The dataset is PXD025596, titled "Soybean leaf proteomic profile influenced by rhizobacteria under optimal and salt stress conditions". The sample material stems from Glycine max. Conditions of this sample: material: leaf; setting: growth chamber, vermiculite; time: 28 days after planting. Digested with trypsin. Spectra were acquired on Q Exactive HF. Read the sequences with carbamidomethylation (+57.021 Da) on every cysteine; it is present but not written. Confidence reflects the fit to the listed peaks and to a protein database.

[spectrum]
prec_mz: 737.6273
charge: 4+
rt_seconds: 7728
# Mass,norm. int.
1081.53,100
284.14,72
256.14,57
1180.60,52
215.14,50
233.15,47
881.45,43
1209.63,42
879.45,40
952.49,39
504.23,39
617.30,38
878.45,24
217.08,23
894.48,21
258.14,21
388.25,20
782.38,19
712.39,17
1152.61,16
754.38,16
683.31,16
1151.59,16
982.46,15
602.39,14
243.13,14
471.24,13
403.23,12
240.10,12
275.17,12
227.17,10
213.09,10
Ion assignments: 275.17 = y2 | 388.25 = y3 | 602.39 = y5 | 894.48 = y7 | 1151.59 = y9 | 471.24 = b4 | 683.31 = b6 | 782.38 = b7 | 881.45 = b8 | 952.49 = b9 | 1081.53 = b10 | 1180.60 = b11 | 258.14 = y2-NH3 | 213.09 = int(PD) | 215.14 = int(TL) | 227.17 = int(LL) | 243.13 = int(IE) | 256.14 = int(PW-CO) | 284.14 = int(PW) | 617.30 = int(PWYGI)
Possible sequences:
* VFSHPDVVAEVPWYGIEQEYTLLQK, very high
Calculated mass: 2946.4804 Da | Mass error: -0.1 ppm | Explained intensity: 68% | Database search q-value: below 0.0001 | Measured neutral mass: 2946.480 Da | Residues the ladder does not order: V1-H4, P5-D6, P12-I16, E17-Q18, E19-Y20, T21-L22, Q24-K25